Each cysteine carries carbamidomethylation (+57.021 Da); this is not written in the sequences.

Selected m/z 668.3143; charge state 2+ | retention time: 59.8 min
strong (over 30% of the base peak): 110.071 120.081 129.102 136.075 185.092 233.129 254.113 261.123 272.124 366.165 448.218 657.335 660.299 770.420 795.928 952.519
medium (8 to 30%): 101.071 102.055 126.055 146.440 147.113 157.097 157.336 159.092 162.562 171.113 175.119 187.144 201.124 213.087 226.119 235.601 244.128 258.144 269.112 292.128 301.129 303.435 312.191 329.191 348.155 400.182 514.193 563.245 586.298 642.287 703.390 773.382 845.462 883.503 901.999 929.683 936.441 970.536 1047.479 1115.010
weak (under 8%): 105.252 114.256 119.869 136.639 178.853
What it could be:
1) [Formyl]-GSVQYLPDWDK (likely)
2) GS[Formyl]VQYLPDWDK (unlikely)
The peaks do not settle the modification site.
Explained peaks (best match): 101.071 Imm-Q | 129.102 y1-18 | 136.075 Imm-Y | 147.113 y1 | 159.092 Imm-W | 244.128 a3 | 254.113 b3-18 | 272.124 b3 | 400.182 b4 | 448.218 y3 | 514.193 internal PDWD | 563.245 b5 | 642.287 y5-18 | 660.299 y5 | 773.382 b7 | 936.441 y7 | 1047.479 y8-17

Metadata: Proteins were subjected to digestion with trypsin. The data come from Q Exactive HF-X.